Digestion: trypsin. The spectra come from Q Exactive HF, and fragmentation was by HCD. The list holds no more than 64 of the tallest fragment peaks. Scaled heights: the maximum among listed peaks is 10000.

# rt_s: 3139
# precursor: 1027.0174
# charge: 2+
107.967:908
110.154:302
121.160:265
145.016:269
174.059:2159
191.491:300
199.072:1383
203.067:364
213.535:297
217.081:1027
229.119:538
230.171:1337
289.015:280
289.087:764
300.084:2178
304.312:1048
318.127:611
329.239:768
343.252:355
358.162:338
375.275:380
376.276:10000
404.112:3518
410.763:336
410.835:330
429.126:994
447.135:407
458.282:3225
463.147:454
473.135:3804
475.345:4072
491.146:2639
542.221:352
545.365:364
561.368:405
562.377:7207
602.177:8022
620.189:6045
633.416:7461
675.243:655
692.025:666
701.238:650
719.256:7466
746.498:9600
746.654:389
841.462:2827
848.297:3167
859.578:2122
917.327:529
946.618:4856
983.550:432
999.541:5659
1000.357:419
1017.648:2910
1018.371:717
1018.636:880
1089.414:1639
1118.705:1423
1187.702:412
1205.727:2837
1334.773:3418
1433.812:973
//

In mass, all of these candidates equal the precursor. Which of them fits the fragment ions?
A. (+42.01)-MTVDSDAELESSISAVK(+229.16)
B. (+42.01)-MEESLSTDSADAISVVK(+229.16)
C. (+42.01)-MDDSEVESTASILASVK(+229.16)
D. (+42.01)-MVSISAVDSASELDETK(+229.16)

Answer: C, (+42.01)-MDDSEVESTASILASVK(+229.16).

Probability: 0.99
Matched peaks: b1 174.06; internal SE-H2O 199.07; internal DS 203.07; internal SE 217.08; internal EV 229.12; cleaved tag 230.17; b2 289.09; internal EVE 358.16; y1 376.28; b3 404.11; internal DDSE 447.14; a4 463.15; b4-H2O 473.14; y2 475.35; b4 491.15; y3 562.38; b5-H2O 602.18; b5 620.19; y4 633.42; b6-H2O 701.24; b6 719.26; y5 746.50; b7 848.30; y6 859.58; b8-H2O 917.33; y7 946.62; y8 1017.65; b9-H2O 1018.37; b10-H2O 1089.41; y9 1118.71; y10 1205.73; y11 1334.77